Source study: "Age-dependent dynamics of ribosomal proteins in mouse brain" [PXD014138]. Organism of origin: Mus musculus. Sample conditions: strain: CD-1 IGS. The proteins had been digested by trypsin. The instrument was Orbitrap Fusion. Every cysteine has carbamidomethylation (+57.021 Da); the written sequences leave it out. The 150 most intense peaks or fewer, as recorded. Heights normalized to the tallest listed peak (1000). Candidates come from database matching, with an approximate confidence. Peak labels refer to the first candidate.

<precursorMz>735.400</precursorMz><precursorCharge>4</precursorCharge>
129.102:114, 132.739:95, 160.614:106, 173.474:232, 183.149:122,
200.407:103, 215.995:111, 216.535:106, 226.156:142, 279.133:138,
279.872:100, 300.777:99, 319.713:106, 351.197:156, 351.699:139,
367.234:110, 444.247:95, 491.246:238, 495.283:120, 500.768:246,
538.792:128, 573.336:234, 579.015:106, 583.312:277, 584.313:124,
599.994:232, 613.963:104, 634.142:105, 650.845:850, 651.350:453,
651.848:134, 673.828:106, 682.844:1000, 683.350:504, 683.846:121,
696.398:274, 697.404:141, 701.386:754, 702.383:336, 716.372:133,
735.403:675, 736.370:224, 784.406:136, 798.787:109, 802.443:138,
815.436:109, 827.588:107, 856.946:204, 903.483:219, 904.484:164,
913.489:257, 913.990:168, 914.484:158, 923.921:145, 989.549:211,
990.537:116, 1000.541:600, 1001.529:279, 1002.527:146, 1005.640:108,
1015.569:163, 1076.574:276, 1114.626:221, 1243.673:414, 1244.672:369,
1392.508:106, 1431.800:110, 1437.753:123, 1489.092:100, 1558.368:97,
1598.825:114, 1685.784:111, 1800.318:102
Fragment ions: none
Proposed sequence: not identified